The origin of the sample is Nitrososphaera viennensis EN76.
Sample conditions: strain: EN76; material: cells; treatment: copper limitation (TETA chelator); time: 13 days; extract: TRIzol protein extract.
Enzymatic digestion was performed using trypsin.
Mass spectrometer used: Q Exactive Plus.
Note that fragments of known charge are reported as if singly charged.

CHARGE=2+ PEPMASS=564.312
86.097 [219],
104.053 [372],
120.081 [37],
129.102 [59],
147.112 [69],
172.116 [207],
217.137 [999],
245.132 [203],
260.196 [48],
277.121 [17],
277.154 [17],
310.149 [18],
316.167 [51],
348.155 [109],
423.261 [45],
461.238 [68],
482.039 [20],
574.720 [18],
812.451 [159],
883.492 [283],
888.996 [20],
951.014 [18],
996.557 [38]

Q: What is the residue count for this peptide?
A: 9 amino acid residues.

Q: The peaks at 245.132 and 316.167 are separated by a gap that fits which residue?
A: A difference of 71.035 is observed; it matches alanine (A), residue mass 71.037.

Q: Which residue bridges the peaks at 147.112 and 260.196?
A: A gap of 113.084 fits leucine or isoleucine (L/I), residue mass 113.084.

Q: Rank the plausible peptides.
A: MLAFELYLK
Estimated probability: 0.99
Close rivals: none

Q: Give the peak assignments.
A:
86.097  Imm-L/I
104.053  Imm-M
120.081  Imm-F
129.102  y1-H2O+
147.112  y1+
217.137  a2+
245.132  b2+
260.196  y2+
277.154  internal LY
316.167  b3+
348.155  internal AFE
423.261  y3+
461.238  internal LAFE
812.451  y6+
883.492  y7+

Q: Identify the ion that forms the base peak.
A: Ion a2+ is the peak at m/z 217.137: the first 2 residues (ML), charge 1+, minus CO.

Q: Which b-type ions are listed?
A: b2 and b3.

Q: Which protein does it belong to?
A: Putative CPISPR-associated protein (NVIE_017360, A0A060HKK0), residues 1 to 9.